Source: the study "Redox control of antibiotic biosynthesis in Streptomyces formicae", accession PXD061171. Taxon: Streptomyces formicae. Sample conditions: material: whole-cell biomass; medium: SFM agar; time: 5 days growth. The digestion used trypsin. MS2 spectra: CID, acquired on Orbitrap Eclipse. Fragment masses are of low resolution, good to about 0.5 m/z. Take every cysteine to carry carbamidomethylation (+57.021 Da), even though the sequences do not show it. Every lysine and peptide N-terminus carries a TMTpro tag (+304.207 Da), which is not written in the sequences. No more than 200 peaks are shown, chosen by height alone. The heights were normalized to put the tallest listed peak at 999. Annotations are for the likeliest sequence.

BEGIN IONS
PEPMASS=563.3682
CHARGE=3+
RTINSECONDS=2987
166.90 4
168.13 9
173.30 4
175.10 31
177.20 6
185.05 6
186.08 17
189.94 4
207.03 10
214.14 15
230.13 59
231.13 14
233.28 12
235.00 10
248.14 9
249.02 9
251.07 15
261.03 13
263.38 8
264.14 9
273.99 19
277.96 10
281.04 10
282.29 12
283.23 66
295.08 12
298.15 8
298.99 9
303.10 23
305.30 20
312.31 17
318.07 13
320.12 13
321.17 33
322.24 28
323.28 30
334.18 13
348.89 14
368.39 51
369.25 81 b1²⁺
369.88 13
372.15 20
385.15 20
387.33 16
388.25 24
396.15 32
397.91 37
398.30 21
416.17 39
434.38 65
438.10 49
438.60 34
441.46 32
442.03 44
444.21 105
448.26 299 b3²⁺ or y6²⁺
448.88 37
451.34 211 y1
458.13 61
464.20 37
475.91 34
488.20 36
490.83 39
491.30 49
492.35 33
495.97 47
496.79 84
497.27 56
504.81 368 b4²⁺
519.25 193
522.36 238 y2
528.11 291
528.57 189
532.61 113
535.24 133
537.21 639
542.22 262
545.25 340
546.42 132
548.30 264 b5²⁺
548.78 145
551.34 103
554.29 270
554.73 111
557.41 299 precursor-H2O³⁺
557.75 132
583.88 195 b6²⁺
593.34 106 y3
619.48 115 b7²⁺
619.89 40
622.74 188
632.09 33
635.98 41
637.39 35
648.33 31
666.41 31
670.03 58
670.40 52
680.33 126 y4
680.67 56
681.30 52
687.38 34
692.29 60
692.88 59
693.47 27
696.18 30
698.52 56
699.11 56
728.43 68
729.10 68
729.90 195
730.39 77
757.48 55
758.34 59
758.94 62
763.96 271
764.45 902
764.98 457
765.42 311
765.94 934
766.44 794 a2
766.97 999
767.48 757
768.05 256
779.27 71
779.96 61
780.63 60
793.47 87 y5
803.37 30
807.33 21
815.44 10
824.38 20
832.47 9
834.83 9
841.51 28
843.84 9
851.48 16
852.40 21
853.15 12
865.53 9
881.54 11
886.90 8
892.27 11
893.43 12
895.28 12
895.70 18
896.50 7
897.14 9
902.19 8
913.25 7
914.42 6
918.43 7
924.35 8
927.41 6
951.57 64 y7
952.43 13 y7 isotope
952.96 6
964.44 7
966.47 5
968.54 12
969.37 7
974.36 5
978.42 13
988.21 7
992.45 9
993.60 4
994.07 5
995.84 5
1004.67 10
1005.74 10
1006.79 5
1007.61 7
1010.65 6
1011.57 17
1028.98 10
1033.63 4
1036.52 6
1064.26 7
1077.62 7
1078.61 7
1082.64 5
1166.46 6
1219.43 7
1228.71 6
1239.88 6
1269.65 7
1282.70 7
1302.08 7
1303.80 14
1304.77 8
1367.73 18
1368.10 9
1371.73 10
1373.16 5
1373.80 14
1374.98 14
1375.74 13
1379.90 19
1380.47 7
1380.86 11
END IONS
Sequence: KGTLSAAK (prob. 99%)
Formula: C57[13C]21H137N13[15N]6O20; Calculated mass: 1687.0814 Da; Share of listed intensity explained: 21%; Cleavages seen: 6 of 7; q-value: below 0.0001; Protein's organism: Streptomyces formicae; Stretches of unproven order: G2-T3